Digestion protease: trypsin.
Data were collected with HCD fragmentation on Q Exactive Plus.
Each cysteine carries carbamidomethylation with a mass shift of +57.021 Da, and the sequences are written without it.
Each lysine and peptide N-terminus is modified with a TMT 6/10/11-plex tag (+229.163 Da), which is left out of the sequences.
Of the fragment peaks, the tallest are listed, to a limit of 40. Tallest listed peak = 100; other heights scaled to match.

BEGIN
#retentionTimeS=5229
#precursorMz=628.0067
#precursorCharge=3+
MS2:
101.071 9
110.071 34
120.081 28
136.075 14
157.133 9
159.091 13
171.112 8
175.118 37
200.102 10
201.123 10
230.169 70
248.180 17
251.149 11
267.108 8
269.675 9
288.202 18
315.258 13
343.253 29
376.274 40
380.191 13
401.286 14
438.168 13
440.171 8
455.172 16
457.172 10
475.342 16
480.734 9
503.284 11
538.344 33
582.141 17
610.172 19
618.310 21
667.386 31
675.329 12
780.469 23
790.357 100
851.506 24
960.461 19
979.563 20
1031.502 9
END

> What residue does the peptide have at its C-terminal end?
That is arginine (R).

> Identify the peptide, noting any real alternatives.
* ICDGDLGAALEHLLR 0.99

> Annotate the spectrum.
{"790.36": "b5", "230.17": "whole tag", "175.12": "y1", "110.07": "imm H", "538.34": "y4", "667.39": "y5", "343.25": "b1", "851.51": "y7", "780.47": "y6", "618.31": "b3", "979.56": "y9", "960.46": "b7", "288.20": "y2", "401.29": "y3", "380.19": "internal LEH", "315.26": "a1", "675.33": "b4", "251.15": "internal HL", "503.28": "b2", "200.10": "internal GAA", "269.68": "y4²⁺", "1031.50": "b8", "171.11": "internal LG", "267.11": "internal EH"}

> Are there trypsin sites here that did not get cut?
It has none.

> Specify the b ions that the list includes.
b1, b2, b3, b4, b5, b7 and b8.

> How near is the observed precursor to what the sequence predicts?
The error is +0.1 ppm, given a calculated m/z of 628.0067.